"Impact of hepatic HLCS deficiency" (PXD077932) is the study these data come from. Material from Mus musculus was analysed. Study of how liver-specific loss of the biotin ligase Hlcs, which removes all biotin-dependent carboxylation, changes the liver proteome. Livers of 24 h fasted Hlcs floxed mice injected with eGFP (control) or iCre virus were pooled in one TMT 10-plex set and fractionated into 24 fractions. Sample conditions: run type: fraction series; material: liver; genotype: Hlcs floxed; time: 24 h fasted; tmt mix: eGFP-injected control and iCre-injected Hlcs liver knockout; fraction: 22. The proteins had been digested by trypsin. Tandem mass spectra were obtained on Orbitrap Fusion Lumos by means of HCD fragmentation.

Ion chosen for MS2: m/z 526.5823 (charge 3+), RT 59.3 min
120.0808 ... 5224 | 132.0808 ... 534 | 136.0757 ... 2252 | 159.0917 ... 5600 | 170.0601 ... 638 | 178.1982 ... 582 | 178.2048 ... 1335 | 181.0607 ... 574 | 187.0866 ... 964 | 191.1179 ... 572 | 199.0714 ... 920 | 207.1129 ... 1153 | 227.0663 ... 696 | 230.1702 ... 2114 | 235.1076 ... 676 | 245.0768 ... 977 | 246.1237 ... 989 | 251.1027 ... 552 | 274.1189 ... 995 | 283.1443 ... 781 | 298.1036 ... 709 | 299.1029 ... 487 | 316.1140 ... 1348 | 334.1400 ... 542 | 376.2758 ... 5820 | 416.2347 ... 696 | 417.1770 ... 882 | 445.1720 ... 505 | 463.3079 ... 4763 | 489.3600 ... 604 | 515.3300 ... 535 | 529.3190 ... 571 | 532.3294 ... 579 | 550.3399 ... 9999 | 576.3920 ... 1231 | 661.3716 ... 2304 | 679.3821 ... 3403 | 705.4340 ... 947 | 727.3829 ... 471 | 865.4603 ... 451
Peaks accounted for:
376.2758	y1 +K(tmt)
463.3079	y2 +S
550.3399	y3 +S
679.3821	y4 +E
865.4603	y5 +W
245.0768	b2 +ED
316.1140	b3 +A
532.3294	y3-H2O
661.3716	y4-H2O
227.0663	b2-H2O
298.1036	b3-H2O
445.1720	b4-H2O
246.1237	int. SW-CO
251.1027	int. YS
274.1189	int. SW
334.1400	int. DAF
120.0808	immonium F
136.0757	immonium Y
159.0917	immonium W
230.1702	tag ion
Leading candidate: EDAFYSWESSK(tmt)
How sure: 99%
Chemical formula: C69[13C]4H101N14[15N]O24; Calculated mass: 1576.7248 Da; Intensity explained: 77%; Bonds covered: 7 of 10; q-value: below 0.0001; From protein: Eukaryotic translation initiation factor 4 gamma 1 (Eif4g1, Q6NZJ6); Protein's organism: Mus musculus; Neutral mass: 1576.725 Da; Residues whose order the peaks leave open: E1-D2, F4-S6